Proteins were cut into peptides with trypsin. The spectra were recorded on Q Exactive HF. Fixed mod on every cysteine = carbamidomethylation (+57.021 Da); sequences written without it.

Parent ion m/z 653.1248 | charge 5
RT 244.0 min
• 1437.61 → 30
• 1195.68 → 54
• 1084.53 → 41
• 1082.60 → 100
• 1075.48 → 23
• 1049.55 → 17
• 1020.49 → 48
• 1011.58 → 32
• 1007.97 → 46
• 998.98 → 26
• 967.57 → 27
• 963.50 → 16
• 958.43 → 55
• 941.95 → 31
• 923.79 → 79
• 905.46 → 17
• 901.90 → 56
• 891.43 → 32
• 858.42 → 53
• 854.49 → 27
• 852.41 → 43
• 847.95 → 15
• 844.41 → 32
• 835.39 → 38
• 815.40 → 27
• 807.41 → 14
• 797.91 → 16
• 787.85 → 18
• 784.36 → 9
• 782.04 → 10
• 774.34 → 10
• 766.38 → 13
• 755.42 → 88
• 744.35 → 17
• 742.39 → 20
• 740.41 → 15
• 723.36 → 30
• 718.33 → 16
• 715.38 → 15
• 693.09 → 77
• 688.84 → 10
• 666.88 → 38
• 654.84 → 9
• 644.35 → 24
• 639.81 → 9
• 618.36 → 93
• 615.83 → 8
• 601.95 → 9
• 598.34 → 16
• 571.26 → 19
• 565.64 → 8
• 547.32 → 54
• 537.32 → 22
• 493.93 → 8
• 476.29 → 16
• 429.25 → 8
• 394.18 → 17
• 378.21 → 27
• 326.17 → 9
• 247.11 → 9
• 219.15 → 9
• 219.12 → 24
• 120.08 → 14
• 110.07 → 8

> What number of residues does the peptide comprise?
A total of 28 residues.

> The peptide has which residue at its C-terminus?
Arginine, written R.

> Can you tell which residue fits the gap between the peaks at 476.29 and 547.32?
Delta = 71.03; match: alanine (A) (residue mass 71.04).

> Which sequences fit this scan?
M[+15.9949]VFVPVEFEKDDDTNFHIDLVHAASTLR
Confidence in the match: near certain
Other candidates: n/a

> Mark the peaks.
- 110.07: imm H
- 120.08: imm F
- 219.12: a2+
- 247.11: b2+
- 326.17: int(PVE)
- 378.21: y7++
- 394.18: b3+
- 429.25: b4-CH4SO+
- 476.29: y4+
- 493.93: y13+++
- 547.32: y5+
- 565.64: y15+++
- 598.34: y11++
- 618.36: y6+
- 666.88: y12++
- 718.33: b12-NH3++
- 723.36: y19+++
- 740.41: y13++
- 755.42: y7+
- 766.38: y20+++
- 784.36: b13++
- 815.40: y21+++
- 847.95: y15++
- 854.49: y8+
- 858.42: y22+++
- 891.43: y23+++
- 905.46: y16++
- 923.79: y24+++
- 967.57: y9+
- 1020.49: y18++
- 1082.60: y10+
- 1084.53: y19++
- 1195.68: y11+

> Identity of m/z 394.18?
What appears at m/z 394.18 is b3+, namely the first 3 residues (MVF), charge 1+.

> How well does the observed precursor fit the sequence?
+2.0 ppm, based on a calculated m/z of 653.1235.